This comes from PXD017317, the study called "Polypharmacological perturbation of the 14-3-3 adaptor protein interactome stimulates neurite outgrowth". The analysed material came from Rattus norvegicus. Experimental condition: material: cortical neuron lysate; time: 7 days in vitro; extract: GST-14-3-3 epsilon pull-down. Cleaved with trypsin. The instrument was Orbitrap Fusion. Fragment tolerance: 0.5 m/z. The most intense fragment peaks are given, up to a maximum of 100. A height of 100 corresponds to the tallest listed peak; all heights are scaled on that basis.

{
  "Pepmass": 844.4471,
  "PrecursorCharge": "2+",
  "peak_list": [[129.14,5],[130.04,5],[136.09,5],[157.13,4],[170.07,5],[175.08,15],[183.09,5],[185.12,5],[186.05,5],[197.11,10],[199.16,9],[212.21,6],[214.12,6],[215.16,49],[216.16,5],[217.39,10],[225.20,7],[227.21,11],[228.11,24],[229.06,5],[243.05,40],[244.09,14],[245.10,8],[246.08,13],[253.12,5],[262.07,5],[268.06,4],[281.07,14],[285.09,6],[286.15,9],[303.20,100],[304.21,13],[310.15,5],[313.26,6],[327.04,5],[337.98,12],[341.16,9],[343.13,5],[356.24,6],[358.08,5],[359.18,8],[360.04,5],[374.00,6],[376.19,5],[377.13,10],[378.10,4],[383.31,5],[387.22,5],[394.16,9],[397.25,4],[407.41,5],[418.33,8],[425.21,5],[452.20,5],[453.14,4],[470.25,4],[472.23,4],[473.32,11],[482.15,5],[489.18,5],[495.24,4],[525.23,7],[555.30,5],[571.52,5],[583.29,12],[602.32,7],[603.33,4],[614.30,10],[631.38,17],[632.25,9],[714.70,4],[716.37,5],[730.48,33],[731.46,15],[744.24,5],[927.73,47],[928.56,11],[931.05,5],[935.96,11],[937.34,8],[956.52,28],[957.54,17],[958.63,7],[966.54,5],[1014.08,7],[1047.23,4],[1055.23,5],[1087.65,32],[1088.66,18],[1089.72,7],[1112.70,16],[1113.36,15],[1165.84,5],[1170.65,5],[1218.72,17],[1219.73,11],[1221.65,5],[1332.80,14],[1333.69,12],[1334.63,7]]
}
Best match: ELINMMLLVNVDQR (prob. 99%)
Chemical formula: C72H126N20O22S2
Theoretical neutral mass: 1686.8797 Da
Matched intensity: 46%
Backbone bonds with an ion: 10 of 13
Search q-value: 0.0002
Labelled peaks:
m/z 157.13: y1-H2O
m/z 175.08: y1
m/z 215.16: a2
m/z 225.20: b2-H2O
m/z 243.05: b2
m/z 286.15: y2-NH3
m/z 303.20: y2
m/z 356.24: b3
m/z 418.33: y3
m/z 452.20: b4-H2O
m/z 470.25: b4
m/z 583.29: b5-H2O
m/z 614.30: y5-NH3
m/z 631.38: y5
m/z 632.25: y5 isotope
m/z 730.48: y6
m/z 731.46: y6 isotope
m/z 956.52: y8
m/z 957.54: y8 isotope
m/z 1087.65: y9
m/z 1088.66: y9 isotope
m/z 1218.72: y10
m/z 1219.73: y10 isotope
m/z 1332.80: y11
m/z 1333.69: y11 isotope